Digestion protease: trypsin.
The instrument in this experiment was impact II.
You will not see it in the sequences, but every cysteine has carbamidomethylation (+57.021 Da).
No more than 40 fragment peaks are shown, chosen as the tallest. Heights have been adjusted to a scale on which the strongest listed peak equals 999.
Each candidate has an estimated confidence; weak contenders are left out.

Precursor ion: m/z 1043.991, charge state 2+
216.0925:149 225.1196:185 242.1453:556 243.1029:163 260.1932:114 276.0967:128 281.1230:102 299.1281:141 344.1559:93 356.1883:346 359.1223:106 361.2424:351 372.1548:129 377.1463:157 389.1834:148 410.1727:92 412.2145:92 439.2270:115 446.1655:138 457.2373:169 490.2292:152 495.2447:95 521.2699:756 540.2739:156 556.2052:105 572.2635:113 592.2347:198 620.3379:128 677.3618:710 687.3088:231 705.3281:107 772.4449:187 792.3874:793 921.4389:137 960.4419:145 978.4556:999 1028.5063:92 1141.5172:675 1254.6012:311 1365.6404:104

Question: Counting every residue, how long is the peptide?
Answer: Number of residues: 18.

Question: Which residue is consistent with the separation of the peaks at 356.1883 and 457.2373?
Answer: The spacing of 101.0490 matches threonine (T), whose residue mass is 101.0477.

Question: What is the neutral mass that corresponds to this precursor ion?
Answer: The neutral mass is 2085.967 Da, from (m/z − 1.00728) × 2.

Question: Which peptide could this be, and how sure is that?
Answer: LQNTTM[Oxidation]QLYGEN[Deamidated]GVCTLK
Est. probability: 0.99
Next best: none

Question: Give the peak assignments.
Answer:
y2: 260.1932
y3: 361.2424
y4: 521.2699
y5: 620.3379
y6: 677.3618
y7: 792.3874
y8: 921.4389
y9: 978.4556
y10: 1141.5172
y11: 1254.6012
b2: 242.1453
b3: 356.1883
b4: 457.2373
b6: 705.3281
y9-18: 960.4419
y12-17: 1365.6404
b2-17: 225.1196
b4-18: 439.2270
b5-18: 540.2739
b6-18: 687.3088
int. QNT: 344.1559
int. TM[Oxidation]Q: 377.1463
int. M[Oxidation]QL: 389.1834
int. TM[Oxidation]QL: 490.2292

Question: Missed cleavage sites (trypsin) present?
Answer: Count: 0.